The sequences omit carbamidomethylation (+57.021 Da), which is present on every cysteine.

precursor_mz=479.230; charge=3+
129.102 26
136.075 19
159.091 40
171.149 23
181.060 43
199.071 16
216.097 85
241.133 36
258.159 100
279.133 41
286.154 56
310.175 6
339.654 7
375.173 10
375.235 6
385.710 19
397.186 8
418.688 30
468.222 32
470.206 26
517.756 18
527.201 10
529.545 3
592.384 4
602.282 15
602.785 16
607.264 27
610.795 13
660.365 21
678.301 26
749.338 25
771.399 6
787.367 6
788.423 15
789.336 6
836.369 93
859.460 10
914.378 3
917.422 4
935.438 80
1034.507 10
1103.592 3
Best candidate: (-17.03)-QFELTMSPDLSGK (0.75) or other (0.25)
Observed mass: 1434.668 Da
Peak annotations: 129.10 = y1-H2O, 468.22 = y9(2+), 602.28 = b5, 917.42 = b8, 935.44 = y9
Probably co-isolated: VAQGDLTVR, charge 2, m/z 479.77; its peaks: 375.24 = y3, 660.37 = y6, 788.42 = y7, 859.46 = y8

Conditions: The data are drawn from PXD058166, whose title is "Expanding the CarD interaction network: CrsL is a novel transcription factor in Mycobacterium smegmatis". Sample species: Mycolicibacterium smegmatis. The sample: material: cells; genotype: CarD-FLAG; treatment: anhydrotetracycline induction; dose: 1 ng/mL anhydrotetracycline; time: exponential phase (6 h); medium: Middlebrook 7H9 with 0.2% glycerol and 0.05% Tween 80; extract: anti-FLAG immunoprecipitation eluate. Proteins were digested with trypsin. Mass spectrometer: Orbitrap Fusion Lumos. Fragmentation method: HCD.